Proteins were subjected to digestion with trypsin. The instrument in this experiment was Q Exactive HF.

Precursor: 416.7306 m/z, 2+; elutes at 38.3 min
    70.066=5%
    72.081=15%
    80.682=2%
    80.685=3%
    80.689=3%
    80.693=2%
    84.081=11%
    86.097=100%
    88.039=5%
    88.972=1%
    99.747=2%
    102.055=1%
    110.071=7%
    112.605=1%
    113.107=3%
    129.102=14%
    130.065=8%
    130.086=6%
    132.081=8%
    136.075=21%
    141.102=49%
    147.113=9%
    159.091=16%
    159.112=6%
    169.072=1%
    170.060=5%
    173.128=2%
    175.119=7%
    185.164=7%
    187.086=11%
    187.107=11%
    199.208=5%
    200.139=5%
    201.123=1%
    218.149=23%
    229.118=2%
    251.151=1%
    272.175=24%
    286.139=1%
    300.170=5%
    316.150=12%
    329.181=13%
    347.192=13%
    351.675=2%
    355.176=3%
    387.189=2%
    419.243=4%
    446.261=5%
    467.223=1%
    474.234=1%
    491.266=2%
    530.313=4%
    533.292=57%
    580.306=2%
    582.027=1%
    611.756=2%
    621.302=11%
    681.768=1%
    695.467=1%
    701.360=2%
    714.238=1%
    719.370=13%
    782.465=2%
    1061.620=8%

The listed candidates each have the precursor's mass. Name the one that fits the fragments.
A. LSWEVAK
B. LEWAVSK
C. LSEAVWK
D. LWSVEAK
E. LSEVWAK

Final answer: D, LWSVEAK. Tally of matched b and y ions: 5 for A, 2 for B, 3 for C, 7 for D and 4 for E.

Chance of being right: 0.99
Peak identities: 86.097 is imm(L/I), 533.292 is y5, 272.175 is a2, 218.149 is y2, 159.091 is imm(W), 72.081 is imm(V), 129.102 is y1-H2O, 719.370 is y6, 329.181 is y3-H2O, 347.192 is y3, 316.150 is internal SVE, 84.081 is imm(K-NH3), 187.107 is internal SV, 147.113 is y1, 159.112 is internal SV-CO, 130.086 is y1-NH3, 446.261 is y4, 200.139 is y2-H2O, 300.170 is b2, 701.360 is y6-H2O, 387.189 is internal SVEA, 351.675 is y6-NH3²⁺, 229.118 is internal VE, 201.123 is y2-NH3, 102.055 is imm(E)